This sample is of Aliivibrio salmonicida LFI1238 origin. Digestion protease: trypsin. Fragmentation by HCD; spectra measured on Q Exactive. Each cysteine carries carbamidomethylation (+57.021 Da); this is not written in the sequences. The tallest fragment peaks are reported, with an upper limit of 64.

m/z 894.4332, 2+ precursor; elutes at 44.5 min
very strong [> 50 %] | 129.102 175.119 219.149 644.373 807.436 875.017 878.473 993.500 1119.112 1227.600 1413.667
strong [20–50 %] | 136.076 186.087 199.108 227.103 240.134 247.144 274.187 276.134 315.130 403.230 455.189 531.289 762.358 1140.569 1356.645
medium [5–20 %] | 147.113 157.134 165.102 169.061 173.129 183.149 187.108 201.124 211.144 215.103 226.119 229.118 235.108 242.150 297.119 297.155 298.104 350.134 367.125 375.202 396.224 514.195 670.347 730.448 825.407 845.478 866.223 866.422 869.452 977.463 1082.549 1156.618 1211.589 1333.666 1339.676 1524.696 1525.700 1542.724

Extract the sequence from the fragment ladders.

For precursor m/z 894.4332 and charge 2+: neutral mass 1786.852 Da.

For the y series, read from the C-terminus and start from water plus a proton (19.018):
y1 175.119: +156.101 = R
y2 274.187: +99.068 = V
y3 403.230: +129.043 = E
y4 531.289: +128.059 = Q
y5 644.373: +113.084 = L/I
y6 807.436: +163.063 = Y
y7 878.473: +71.037 = A
y8 993.500: +115.027 = D
y9 1140.569: +147.069 = F
y10 1227.600: +87.031 = S
y11 1356.645: +129.045 = E
y12 1413.667: +57.022 = G
The gap from the last y ion to the whole peptide (MH+) is 374.19, which corresponds to an unread stretch

b fragments, read from the N-terminus, starting with one proton (1.007):
b2 247.144: +246.137 = tentatively F + V, order unknown
b3 375.202: +128.058 = Q

Result: [246.137 Da]QGESFDAYLQEVR, incomplete where a mass is shown. I and L are not distinguished.

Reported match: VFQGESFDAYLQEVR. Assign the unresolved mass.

Gap 246.137 -> VF (246.137)
Whole peptide: calculated 1786.853 Da, measured 1786.852.

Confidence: 0.99
What each peak is: 136.076 imm(Y) | 175.119 y1 | 186.087 int QG | 201.124 int EV-CO | 219.149 a2 | 229.118 int EV | 235.108 int SF | 242.150 int LQ | 247.144 b2 | 274.187 y2 | 276.134 int FQ | 297.119 int QGE-H2O | 315.130 int QGE | 350.134 int SFD | 375.202 b3 | 403.230 y3 | 531.289 y4 | 644.373 y5 | 762.358 y13-H2O++ | 807.436 y6 | 878.473 y7 | 993.500 y8 | 1140.569 y9 | 1227.600 y10 | 1356.645 y11 | 1413.667 y12 | 1524.696 y13-NH3 | 1525.700 y13-NH3 isotope
Likely interfering peptide: DVRVPEEKEEKPEFDPILLRPVDDLELTVR (4+), giving 215.103 b2 | 730.448 y6 | 825.407 b7 | 845.478 y7 | 1082.549 b9 | 1156.618 y10 | 1211.589 b10